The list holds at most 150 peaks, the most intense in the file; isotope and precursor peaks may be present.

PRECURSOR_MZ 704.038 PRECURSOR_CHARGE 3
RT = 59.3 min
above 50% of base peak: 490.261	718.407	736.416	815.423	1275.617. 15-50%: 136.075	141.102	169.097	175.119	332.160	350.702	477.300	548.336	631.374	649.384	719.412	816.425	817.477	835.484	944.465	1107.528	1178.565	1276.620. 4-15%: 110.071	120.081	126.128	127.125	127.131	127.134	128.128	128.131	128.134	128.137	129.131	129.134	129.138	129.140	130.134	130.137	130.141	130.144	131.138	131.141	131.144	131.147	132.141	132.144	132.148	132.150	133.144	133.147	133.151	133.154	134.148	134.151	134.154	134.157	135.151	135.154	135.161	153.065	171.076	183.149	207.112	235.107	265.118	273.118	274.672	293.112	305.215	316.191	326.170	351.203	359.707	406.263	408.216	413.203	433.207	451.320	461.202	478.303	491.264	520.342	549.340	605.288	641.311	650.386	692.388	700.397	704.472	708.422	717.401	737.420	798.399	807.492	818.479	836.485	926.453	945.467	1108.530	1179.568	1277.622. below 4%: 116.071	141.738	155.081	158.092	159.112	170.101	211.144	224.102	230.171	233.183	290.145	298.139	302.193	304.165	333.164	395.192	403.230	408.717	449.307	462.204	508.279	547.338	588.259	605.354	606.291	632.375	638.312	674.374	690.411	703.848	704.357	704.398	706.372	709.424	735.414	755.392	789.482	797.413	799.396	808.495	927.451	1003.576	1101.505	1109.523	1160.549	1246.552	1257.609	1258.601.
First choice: [TMTpro]-TAATSVPAYEPLDSLDR
Reliability: 99%
Molecular formula: C86[13C]7H149N21[15N]2O32 | Monoisotopic mass: 2109.0915 Da | Observed mass: 2109.092 Da | Residues the ladder does not order: P11-L12
Annotated peaks:
ion	m/z
reporter ion	126.128
reporter ion	127.125
reporter ion	127.131
reporter ion	127.134
reporter ion	128.128
reporter ion	128.131
reporter ion	128.134
reporter ion	128.137
reporter ion	129.131
reporter ion	129.134
reporter ion	129.138
reporter ion	129.140
reporter ion	130.134
reporter ion	130.137
reporter ion	130.141
reporter ion	130.144
reporter ion	131.138
reporter ion	131.141
reporter ion	131.144
reporter ion	131.147
reporter ion	132.141
reporter ion	132.144
reporter ion	132.148
reporter ion	132.150
reporter ion	133.144
reporter ion	133.147
reporter ion	133.151
reporter ion	133.154
reporter ion	134.148
reporter ion	134.151
reporter ion	134.154
reporter ion	134.157
reporter ion	135.151
reporter ion	135.154
reporter ion	135.161
imm Y	136.075
internal PA-CO	141.102
y1-NH3	158.092
internal PA	169.097
internal PA isotope	170.101
y1	175.119
internal PL-CO	183.149
internal AY-CO	207.112
internal PL	211.144
internal AY	235.107
internal YE-CO	265.118
y2-NH3	273.118
y2	290.145
internal YE	293.112
whole tag	305.215
internal PLD	326.170
internal PAY	332.160
internal PAY isotope	333.164
y3	403.230
b1	406.263
y7++	408.216
y7++ isotope	408.717
internal PLDS	413.203
a2	449.307
internal PAYE	461.202
internal PAYE isotope	462.204
b2	477.300
b2 isotope	478.303
y4	490.261
y4 isotope	491.264
a3	520.342
b3	548.336
b3 isotope	549.340
y5-NH3	588.259
y5	605.288
y5 isotope	606.291
b4-H2O	631.374
b4-H2O isotope	632.375
y11++	638.312
internal PLDSLD	641.311
b4	649.384
b4 isotope	650.386
a5	708.422
a5 isotope	709.424
b5-H2O	718.407
b5-H2O isotope	719.412
b5	736.416
b5 isotope	737.420
y7-H2O	797.413
y7-NH3	798.399
y7-NH3 isotope	799.396
a6	807.492
a6 isotope	808.495
y7	815.423
y7 isotope	816.425
b6-H2O	817.477
b6-H2O isotope	818.479
b6	835.484
b6 isotope	836.485
y8-H2O	926.453
y8-H2O isotope	927.451
y8	944.465
y8 isotope	945.467
b8	1003.576
y9	1107.528
y9 isotope	1108.530
y10-H2O	1160.549
y10	1178.565
y10 isotope	1179.568
y11-H2O	1257.609
y11-H2O isotope	1258.601
y11	1275.617
y11 isotope	1276.620
y11 2nd isotope	1277.622

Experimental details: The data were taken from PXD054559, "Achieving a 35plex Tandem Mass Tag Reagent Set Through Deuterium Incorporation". Material from Homo sapiens was analysed. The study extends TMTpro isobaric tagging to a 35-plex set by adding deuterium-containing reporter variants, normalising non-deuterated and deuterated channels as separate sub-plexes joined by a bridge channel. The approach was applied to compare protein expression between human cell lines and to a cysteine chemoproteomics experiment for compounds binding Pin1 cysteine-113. Conditions of this sample: material: cells. The proteins were cleaved with trypsin. Ions fragmented via HCD.